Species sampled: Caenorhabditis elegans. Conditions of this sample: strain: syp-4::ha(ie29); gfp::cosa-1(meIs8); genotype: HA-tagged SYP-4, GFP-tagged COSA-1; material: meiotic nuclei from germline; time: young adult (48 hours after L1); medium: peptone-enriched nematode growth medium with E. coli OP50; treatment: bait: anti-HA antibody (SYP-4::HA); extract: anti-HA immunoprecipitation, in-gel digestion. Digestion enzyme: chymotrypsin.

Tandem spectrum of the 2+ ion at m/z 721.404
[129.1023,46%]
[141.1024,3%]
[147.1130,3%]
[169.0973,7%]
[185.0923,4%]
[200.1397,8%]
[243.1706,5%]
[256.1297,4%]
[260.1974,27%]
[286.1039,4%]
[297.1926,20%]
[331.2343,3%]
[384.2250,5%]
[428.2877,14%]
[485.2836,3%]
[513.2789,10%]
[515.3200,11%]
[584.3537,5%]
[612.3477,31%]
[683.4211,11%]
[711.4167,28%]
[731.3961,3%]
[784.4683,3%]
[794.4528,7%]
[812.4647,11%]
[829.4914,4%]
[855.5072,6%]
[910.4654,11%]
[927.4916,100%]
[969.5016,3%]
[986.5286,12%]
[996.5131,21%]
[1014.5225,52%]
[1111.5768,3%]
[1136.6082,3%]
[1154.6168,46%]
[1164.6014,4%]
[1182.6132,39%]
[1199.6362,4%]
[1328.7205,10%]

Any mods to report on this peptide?
Nope.

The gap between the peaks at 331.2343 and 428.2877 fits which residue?
The observed gap, 97.0534, agrees with the residue mass of proline (P), 97.0528.

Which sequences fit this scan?
1) REAGVVVTDSPAKL (high, 99%)

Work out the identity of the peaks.
141.10 = int. PA-CO | 169.10 = int. PA | 185.09 = int. SP | 200.14 = int. AK | 243.17 = y(2)-NH3 | 256.13 = int. SPA | 260.20 = y(2) | 297.19 = int. PAK | 331.23 = y(3) | 384.23 = int. SPAK | 428.29 = y(4) | 485.28 = a(5) | 513.28 = b(5) | 515.32 = y(5) | 584.35 = a(6) | 612.35 = b(6) | 683.42 = a(7) | 711.42 = b(7) | 731.40 = y(7) | 784.47 = a(8) | 794.45 = b(8)-H2O | 812.46 = b(8) | 910.47 = b(9)-NH3 | 927.49 = b(9) | 986.53 = a(10) | 996.51 = b(10)-H2O | 1014.52 = b(10) | 1111.58 = b(11) | 1154.62 = a(12) | 1164.60 = b(12)-H2O | 1182.61 = b(12)

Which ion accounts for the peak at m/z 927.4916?
The ion b(9) gives the peak at m/z 927.4916; it corresponds to the first 9 residues (REAGVVVTD), charge 1+.

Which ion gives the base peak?
m/z 927.4916 represents b(9), namely the first 9 residues (REAGVVVTD), charge 1+.

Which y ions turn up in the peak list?
y2, y3, y4, y5 and y7.